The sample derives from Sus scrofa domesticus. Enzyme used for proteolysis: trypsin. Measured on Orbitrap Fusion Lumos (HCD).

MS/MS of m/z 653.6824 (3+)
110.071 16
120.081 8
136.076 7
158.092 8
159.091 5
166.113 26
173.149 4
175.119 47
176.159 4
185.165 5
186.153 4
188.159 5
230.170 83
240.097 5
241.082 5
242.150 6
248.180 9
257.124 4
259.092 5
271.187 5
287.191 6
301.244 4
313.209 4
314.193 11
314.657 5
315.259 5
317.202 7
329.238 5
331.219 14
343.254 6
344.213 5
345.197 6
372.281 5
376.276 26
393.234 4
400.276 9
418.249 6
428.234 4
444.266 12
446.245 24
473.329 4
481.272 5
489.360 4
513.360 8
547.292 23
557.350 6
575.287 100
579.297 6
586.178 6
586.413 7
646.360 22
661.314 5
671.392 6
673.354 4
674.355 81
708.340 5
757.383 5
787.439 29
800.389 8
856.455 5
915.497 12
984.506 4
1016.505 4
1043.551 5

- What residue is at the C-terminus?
  R, that is, arginine.

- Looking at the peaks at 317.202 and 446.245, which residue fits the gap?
  The two peaks differ by 129.043; this matches glutamate (E), residue mass 129.043.

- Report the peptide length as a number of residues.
  Peptide length = 14 residues.

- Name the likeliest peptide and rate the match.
  (tmt)-SEEVIQQVIEEDRR
P(correct): 99%

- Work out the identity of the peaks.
  158.092: y_1-NH3; 166.113: y_2²⁺; 175.119: y_1; 230.170: tag ion; 241.082: internal EE-H2O; 242.150: internal IQ; 257.124: internal QQ; 259.092: internal EE; 313.209: y_2-H2O; 314.193: y_2-NH3; 317.202: b_1; 331.219: y_2; 418.249: a_2; 428.234: b_2-H2O; 446.245: b_2; 547.292: a_3; 575.287: b_3; 646.360: a_4; 674.355: b_4; 787.439: b_5; 800.389: y_6-NH3; 915.497: b_6; 1043.551: b_7

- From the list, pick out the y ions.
  y1 and y2.

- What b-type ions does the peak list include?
  b1, b2, b3, b4, b5, b6 and b7.

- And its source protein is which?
  GTPase, IMAP family member 4 (GIMAP4, A0A8D0I2N2), residues 228 to 241.